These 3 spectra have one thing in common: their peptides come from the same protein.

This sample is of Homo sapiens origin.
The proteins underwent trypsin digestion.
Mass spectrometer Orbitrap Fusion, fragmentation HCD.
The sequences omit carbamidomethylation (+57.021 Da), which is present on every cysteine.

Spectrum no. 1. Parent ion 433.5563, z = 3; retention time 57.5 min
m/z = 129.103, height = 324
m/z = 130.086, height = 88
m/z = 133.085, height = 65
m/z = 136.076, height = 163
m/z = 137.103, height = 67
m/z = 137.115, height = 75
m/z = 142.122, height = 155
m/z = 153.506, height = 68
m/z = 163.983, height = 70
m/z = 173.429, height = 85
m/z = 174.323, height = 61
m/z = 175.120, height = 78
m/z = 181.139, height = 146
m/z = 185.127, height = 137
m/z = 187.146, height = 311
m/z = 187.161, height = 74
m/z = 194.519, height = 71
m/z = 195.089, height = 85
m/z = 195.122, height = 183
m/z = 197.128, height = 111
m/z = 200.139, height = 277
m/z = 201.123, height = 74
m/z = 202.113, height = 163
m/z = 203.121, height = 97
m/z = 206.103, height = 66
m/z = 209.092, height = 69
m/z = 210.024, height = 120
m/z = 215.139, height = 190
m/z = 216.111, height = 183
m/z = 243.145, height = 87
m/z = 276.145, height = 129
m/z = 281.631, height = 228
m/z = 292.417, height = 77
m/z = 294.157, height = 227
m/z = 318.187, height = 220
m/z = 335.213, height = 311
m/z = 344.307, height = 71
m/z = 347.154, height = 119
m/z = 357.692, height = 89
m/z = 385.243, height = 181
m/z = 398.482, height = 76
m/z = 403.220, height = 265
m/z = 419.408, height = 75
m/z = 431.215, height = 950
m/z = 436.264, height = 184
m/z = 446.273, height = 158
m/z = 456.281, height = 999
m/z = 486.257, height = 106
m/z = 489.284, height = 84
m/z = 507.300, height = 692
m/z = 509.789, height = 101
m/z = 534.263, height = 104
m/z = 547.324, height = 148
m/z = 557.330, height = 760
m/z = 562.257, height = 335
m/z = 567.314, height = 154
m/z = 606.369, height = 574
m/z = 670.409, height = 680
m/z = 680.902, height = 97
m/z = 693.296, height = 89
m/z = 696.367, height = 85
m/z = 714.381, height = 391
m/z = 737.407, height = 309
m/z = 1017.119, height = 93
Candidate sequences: {"HGVHMMVATPGR[Label:13C(6)]": 0.99}
Peak annotations: 181.139 = y1, 195.089 = b2, 216.111 = b4++, 276.145 = b3-H2O, 281.631 = b5++, 294.157 = b3, 318.187 = y3-NH3, 335.213 = y3, 347.154 = b6++, 403.220 = a4, 431.215 = b4, 436.264 = y4, 489.284 = y5-H2O, 507.300 = y5, 534.263 = a5, 562.257 = b5, 606.369 = y6, 693.296 = b6, 737.407 = y7

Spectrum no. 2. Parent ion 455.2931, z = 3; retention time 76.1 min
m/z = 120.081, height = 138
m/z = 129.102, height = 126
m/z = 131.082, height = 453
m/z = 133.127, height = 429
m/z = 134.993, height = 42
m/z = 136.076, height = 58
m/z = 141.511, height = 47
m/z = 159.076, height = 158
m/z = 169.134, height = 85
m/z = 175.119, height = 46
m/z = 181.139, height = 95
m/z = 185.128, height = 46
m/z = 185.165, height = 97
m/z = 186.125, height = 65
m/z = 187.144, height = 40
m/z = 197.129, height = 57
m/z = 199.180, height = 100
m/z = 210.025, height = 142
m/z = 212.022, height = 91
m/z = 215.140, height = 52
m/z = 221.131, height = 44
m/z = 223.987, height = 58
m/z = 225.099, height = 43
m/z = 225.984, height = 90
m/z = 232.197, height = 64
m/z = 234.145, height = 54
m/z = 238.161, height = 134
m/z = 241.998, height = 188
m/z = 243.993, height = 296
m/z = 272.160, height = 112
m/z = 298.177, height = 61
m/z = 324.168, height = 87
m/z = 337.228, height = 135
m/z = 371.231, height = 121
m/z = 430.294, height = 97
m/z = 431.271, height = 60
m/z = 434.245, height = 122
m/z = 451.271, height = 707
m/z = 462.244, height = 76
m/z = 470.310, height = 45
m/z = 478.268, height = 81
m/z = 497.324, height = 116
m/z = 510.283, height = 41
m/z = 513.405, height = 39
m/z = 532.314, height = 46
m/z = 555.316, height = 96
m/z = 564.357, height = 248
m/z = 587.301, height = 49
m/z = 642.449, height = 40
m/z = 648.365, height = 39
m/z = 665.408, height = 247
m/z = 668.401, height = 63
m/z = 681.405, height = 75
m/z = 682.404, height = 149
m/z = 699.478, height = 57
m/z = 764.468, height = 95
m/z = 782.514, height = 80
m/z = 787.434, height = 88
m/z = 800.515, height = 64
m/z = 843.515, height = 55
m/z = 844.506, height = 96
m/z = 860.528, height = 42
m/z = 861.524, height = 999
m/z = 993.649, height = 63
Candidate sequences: {"SALVK[Label:2H(4)]PVTINVGR[Label:13C(6)]": 0.99}
Peak annotations: 131.082 = a2, 159.076 = b2, 169.134 = int(PV-CO), 181.139 = y1, 185.128 = int(AL), 187.144 = int(TI-CO), 197.129 = int(PV), 215.140 = int(TI), 221.131 = y2-NH3, 232.197 = int(VK[Label:2H(4)]), 238.161 = y2, 272.160 = b3, 298.177 = int(PVT), 337.228 = y3, 371.231 = b4, 430.294 = int(K[Label:2H(4)]PVT), 431.271 = y8++, 434.245 = y4-NH3, 451.271 = y4, 497.324 = y9++, 564.357 = y5, 648.365 = y6-NH3, 665.408 = y6, 699.478 = b7, 764.468 = y7, 782.514 = b8-H2O, 800.515 = b8, 843.515 = y8-H2O, 844.506 = y8-NH3, 861.524 = y8, 993.649 = y9

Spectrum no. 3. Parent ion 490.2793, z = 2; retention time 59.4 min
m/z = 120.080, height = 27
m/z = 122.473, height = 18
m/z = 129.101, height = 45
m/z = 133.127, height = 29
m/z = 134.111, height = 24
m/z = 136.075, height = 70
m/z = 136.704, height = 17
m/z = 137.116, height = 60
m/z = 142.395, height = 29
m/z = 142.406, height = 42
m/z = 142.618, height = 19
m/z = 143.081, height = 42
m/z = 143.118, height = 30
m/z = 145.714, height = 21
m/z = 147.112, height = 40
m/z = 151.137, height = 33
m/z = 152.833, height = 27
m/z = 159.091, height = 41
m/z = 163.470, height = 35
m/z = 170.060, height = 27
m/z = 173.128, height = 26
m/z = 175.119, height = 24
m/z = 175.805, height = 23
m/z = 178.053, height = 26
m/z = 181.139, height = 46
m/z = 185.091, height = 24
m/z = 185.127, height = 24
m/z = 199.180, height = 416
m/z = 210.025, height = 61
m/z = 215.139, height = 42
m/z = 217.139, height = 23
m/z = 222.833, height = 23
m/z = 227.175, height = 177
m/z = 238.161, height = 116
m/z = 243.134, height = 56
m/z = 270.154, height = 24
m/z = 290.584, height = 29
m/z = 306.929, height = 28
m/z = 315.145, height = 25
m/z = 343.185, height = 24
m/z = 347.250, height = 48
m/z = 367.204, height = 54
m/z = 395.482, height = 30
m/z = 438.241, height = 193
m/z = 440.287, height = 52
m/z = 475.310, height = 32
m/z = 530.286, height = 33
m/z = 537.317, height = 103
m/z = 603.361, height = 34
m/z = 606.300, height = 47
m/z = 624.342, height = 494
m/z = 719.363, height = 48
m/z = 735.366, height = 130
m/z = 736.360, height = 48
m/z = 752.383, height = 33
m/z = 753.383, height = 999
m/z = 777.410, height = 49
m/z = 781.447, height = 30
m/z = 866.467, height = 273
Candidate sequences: {"ILESVAEGR[Label:13C(6)]": 0.99}
Peak annotations: 181.139 = y1, 199.180 = a2, 215.139 = int(LE-CO), 227.175 = b2, 238.161 = y2, 243.134 = int(LE), 367.204 = y3, 438.241 = y4, 624.342 = y6, 736.360 = y7-NH3, 753.383 = y7, 866.467 = y8

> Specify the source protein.
Probable ATP-dependent RNA helicase DDX41 (DDX41, Q9UJV9).

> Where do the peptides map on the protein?
ILESVAEGR (116-124), HGVHMMVATPGR (312-323), SALVKPVTINVGR (388-400).

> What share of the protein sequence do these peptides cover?
They cover 5% of the protein, 34 of its 622 residues.